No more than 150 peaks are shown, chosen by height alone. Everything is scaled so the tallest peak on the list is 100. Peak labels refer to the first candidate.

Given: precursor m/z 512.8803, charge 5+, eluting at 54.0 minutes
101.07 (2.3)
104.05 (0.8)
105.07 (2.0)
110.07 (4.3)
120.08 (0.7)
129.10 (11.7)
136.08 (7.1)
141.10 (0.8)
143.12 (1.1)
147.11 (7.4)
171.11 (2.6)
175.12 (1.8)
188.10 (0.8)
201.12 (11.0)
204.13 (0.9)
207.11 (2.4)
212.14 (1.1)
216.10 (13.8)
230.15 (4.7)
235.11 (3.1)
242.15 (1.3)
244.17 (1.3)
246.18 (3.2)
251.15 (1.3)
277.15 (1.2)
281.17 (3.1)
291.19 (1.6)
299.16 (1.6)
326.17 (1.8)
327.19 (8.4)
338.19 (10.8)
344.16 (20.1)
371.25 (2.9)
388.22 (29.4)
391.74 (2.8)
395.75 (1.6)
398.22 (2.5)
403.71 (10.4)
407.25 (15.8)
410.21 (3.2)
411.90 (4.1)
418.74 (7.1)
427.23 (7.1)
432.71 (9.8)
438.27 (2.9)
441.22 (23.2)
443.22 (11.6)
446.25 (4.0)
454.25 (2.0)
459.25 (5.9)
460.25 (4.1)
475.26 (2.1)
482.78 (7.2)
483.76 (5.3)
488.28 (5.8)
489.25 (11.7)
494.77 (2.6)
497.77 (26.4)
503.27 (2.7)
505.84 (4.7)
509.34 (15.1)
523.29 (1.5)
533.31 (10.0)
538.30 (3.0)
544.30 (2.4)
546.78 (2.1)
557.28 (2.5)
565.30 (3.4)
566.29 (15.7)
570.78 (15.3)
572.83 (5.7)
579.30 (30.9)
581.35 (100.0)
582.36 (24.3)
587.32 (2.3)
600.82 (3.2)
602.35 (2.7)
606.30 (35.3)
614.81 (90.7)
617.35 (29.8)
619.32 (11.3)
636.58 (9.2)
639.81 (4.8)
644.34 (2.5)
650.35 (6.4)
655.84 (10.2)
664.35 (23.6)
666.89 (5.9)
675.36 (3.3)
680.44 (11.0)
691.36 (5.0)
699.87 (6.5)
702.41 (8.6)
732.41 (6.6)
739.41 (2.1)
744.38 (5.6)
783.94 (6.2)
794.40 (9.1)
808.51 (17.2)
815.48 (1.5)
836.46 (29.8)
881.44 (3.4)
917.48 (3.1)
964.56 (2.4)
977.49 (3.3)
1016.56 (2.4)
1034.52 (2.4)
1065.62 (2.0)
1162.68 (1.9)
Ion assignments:
y1 +K	147.11
y2 +V	246.18
y4^2 +QL	244.17
y5 +D	602.35
y6 +H	739.41
y7 +P	836.46
y7^2	418.74
y8 +K	964.56
y8^2	482.78
y9^2 +T	533.31
y10^3 +P	388.22
y11^2 +A	617.35
y11^3	411.90
y12^2 +V	666.89
y13^2 +A	702.41
y14^2 +Y	783.94
b6	744.38
b7 +H	881.44
b7^2	441.22
b8^2 +L	497.77
b9^2 +Y	579.30
b10^2 +A	614.81
b10^3	410.21
b11^2 +V	664.35
b12^2 +A	699.87
y10-H2O^2	572.83
b7-NH3^2	432.71
b8-NH3	977.49
b8-NH3^2	489.25
b9-NH3^2	570.78
b10-NH3^2	606.30
b11-NH3^2	655.84
b12-NH3^2	691.36
a1	101.07
int AV-CO	143.12
int AV	171.11
int YA-CO	207.11
int YA	235.11
int HL	251.15
int LY	277.15
imm H	110.07
imm F	120.08
imm Y	136.08
Proposed peptide: QTRPFNHLYAVAPTKPHDQLVK
Probability: 99%
Other possibilities: n/a
Modifications: none; Monoisotopic mass: 2559.3710 Da; Explained intensity: 51%; Bond coverage: 15 of 21; Precursor neutral mass: 2559.365 Da; Order not shown by the fragments: Q1-N6, Q19-L20

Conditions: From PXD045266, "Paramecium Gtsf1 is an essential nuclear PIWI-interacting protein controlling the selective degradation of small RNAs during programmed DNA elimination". Organism: Paramecium triaurelia. Recorded for this sample: strain: 51; material: whole cells; time: about 1.5 h before onset of autogamy; extract: anti-FLAG immunoprecipitation. The peptides result from digestion with trypsin. Spectra from LTQ Orbitrap Elite.